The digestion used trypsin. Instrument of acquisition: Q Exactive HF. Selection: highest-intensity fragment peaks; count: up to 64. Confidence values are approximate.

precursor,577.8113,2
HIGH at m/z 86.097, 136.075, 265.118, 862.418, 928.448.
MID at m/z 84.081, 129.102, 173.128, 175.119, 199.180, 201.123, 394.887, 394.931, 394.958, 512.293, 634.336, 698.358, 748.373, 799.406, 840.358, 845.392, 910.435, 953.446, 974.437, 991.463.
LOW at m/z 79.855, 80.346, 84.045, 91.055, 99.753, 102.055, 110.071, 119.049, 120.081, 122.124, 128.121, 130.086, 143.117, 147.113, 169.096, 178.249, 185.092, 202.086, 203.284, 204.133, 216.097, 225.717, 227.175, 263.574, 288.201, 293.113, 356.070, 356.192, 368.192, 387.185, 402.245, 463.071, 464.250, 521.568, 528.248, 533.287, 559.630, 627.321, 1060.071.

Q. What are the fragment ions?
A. 175.12 (y(1)); 512.29 (y(4)); 627.32 (y(5)); 698.36 (y(6)); 799.41 (y(7)); 928.45 (y(8)); 227.18 (b(2)); 910.44 (y(8)-H2O); 199.18 (a(2)); 387.19 (int(ADLS)); 84.05 (Imm-E-H2O); 86.10 (Imm-L/I); 102.06 (Imm-E); 110.07 (Imm-H)

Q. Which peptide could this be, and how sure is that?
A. IIETADLSHR (99%)
Probably mixed in: YENNTMNIR, 2+, precursor 577.76. Ions: 288.20 (y(2)); 293.11 (b(2)); 402.25 (y(3)); 533.29 (y(4)); 634.34 (y(5)); 748.37 (y(6)); 862.42 (y(7)); 991.46 (y(8))